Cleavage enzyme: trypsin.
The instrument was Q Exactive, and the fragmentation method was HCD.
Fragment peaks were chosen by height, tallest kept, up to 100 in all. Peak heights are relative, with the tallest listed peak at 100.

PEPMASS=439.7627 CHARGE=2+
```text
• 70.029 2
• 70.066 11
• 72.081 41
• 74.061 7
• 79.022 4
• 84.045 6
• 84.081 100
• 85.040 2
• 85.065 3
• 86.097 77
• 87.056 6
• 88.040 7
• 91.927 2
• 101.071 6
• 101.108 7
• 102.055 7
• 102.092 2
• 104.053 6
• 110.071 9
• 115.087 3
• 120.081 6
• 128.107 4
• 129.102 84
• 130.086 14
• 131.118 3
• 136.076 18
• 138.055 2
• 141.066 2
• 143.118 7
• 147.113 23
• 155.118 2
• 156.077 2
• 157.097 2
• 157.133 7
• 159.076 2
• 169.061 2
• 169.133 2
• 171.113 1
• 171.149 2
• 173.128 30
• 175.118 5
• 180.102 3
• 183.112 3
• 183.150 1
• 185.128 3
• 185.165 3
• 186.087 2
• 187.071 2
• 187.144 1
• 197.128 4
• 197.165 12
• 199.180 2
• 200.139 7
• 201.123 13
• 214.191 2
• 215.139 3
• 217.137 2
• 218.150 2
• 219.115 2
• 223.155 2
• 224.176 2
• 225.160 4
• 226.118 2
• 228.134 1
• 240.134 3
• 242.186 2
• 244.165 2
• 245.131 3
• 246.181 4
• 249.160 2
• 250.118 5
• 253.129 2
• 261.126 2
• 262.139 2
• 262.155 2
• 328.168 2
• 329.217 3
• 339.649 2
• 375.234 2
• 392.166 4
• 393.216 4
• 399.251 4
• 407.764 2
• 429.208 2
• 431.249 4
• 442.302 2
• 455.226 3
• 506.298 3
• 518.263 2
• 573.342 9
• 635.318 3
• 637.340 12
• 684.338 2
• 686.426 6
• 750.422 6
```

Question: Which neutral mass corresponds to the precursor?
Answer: Neutral mass = 2 × (m/z − 1.00728) = 877.511 Da.

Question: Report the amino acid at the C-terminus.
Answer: Lysine (K).

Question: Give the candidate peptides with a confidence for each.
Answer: KIMLM(ox)VK - 0.99

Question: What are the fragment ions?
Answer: 72.081 (imm. V), 84.081 (imm. K-NH3), 86.097 (imm. L/I), 101.108 (a1), 104.053 (imm. M), 129.102 (y1-H2O), 130.086 (y1-NH3), 147.113 (y1), 214.191 (a2), 224.176 (b2-H2O), 225.160 (b2-NH3), 242.186 (b2), 246.181 (y2), 329.217 (y3-CH4SO), 392.166 (internal MLM(ox)), 393.216 (y3), 407.764 (p-CH4SO++), 431.249 (p-NH3++), 442.302 (y4-CH4SO), 506.298 (y4), 573.342 (y5-CH4SO), 637.340 (y5), 686.426 (y6-CH4SO), 750.422 (y6)

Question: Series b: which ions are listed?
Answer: b2.

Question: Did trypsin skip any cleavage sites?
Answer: 1 missed, following K1.